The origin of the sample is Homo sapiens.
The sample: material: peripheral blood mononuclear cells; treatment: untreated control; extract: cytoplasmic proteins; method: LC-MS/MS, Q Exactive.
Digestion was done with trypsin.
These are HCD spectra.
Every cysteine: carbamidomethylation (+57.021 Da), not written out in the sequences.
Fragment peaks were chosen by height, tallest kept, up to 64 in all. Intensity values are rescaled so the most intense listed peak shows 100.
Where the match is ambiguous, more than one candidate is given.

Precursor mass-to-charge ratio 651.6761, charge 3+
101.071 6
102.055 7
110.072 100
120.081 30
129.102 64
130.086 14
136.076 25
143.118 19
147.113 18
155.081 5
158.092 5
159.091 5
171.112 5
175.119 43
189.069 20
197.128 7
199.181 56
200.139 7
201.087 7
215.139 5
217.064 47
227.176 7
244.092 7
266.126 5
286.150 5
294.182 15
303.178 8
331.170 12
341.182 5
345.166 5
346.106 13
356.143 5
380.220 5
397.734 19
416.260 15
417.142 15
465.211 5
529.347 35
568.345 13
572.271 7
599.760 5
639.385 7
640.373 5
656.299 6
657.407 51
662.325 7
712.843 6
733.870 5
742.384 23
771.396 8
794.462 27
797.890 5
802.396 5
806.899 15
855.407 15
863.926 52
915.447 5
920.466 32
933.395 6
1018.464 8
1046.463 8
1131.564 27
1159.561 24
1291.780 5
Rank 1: LLNECREMLHQIIQR
Match confidence: 0.99
Other contenders: n/a
Molecular formula: C82H141N27O24S2 | Monoisotopic mass: 1952.0084 Da | Precursor mass error: -1.0 ppm | Share of listed intensity explained: 59% | Observed mass: 1952.006 Da | Order not fixed by the main ion series: C5-E7
Peak annotations:
imm Q: 101.07
imm E: 102.06
imm H: 110.07
y1-NH3: 158.09
y1: 175.12
a2: 199.18
b2: 227.18
int. NE: 244.09
int. HQ: 266.13
y2-NH3: 286.15
y2: 303.18
y6++: 397.73
y3: 416.26
y4: 529.35
y5-NH3: 640.37
y5: 657.41
b11++: 712.84
y11-NH3++: 733.87
y11++: 742.38
y6: 794.46
y12-H2O++: 797.89
y12++: 806.90
y13-NH3++: 855.41
y13++: 863.93
b7: 915.45
y14++: 920.47
b8: 1046.46
a9: 1131.56
b9: 1159.56